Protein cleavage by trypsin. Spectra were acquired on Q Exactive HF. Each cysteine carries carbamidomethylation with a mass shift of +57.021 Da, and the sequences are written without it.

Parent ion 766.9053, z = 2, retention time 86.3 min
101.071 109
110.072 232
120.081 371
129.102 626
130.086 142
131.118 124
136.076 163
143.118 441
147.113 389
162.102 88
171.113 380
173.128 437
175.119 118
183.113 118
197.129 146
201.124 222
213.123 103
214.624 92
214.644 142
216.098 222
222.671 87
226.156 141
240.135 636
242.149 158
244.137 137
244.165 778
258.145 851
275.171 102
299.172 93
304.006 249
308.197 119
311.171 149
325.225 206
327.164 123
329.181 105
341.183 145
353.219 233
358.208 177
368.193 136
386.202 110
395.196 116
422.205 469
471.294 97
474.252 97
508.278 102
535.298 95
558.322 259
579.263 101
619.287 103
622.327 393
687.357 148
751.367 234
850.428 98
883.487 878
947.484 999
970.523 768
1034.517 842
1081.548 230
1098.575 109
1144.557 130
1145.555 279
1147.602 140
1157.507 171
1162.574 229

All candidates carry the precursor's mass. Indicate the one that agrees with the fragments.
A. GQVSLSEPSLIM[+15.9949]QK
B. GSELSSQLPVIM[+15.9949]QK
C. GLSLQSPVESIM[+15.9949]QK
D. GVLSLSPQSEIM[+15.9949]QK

C

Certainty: 0.99
Identified fragments: 101.071 -> imm Q, 129.102 -> y1-18, 130.086 -> y1-17, 143.118 -> a2, 147.113 -> y1, 171.113 -> b2, 173.128 -> LS-28 internal, 183.113 -> LS-18 internal, 197.129 -> PV internal, 201.124 -> LS internal, 216.098 -> QS internal, 240.135 -> b3-18, 242.149 -> LQ internal, 258.145 -> b3, 275.171 -> y2, 311.171 -> SLQ-18 internal, 329.181 -> SLQ internal, 353.219 -> b4-18, 358.208 -> y3-64, 422.205 -> y3, 471.294 -> y4-64, 474.252 -> y8^2, 535.298 -> y4, 558.322 -> y5-64, 622.327 -> y5, 751.367 -> y6, 850.428 -> y7, 883.487 -> y8-64, 947.484 -> y8, 970.523 -> y9-64, 1034.517 -> y9, 1098.575 -> y10-64, 1144.557 -> y10-18, 1145.555 -> y10-17, 1162.574 -> y10